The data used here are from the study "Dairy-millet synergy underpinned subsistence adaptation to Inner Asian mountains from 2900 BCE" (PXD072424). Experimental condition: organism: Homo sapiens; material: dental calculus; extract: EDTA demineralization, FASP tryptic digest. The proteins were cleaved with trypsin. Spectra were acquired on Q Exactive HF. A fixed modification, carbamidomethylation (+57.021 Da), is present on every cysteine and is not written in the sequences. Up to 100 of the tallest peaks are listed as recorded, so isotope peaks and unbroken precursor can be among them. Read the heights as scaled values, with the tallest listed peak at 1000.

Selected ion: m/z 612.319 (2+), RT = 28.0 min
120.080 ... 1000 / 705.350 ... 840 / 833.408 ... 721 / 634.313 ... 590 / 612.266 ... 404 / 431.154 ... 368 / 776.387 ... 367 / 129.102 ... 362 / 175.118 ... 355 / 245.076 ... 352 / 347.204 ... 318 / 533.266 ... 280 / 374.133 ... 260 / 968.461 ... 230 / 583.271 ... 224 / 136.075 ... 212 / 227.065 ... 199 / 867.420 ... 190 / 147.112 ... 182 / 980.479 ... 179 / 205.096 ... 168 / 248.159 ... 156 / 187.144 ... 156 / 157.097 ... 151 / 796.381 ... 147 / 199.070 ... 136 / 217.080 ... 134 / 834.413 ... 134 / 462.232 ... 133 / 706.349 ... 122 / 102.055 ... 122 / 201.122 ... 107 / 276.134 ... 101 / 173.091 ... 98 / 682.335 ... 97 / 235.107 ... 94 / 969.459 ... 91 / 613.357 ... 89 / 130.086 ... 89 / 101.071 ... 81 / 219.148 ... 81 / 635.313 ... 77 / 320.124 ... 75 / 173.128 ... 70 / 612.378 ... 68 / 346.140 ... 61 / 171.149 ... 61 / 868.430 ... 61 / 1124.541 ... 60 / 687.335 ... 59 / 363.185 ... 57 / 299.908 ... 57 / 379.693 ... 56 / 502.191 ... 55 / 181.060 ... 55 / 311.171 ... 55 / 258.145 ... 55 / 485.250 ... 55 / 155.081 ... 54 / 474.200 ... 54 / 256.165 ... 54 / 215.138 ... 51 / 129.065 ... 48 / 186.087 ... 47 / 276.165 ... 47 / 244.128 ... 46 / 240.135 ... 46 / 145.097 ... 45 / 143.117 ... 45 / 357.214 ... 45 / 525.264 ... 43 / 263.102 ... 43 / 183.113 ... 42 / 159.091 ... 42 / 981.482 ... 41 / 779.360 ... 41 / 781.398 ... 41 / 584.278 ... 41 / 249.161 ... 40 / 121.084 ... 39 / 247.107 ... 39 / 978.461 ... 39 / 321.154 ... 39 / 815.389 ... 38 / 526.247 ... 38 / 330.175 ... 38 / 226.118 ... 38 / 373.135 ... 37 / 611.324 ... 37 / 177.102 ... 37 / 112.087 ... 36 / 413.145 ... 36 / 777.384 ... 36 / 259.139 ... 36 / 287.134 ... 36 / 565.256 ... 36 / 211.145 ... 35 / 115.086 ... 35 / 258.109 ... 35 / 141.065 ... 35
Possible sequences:
* VGVTANVGYDTK: confident, 99%
Mods: none
Elemental formula: C53H86N14O19
Bonds covered: 11 of 11
Observed mass: 1222.623 Da
Peak annotations:
  129.102 a2
  130.086 y1-NH3
  136.075 immonium Y
  147.112 y1
  157.097 b2
  240.135 int GVT-H2O
  248.159 y2
  249.161 y2 13C
  256.165 b3
  258.145 int GVT
  287.134 int TAN
  357.214 b4
  363.185 y3
  525.264 b6-NH3
  526.247 y4
  565.256 y5-H2O
  583.271 y5
  584.278 y5 13C
  682.335 y6
  779.360 y7-NH3
  796.381 y7
  867.420 y8
  868.430 y8 13C
  968.461 y9
  969.459 y9 13C
  1124.541 y11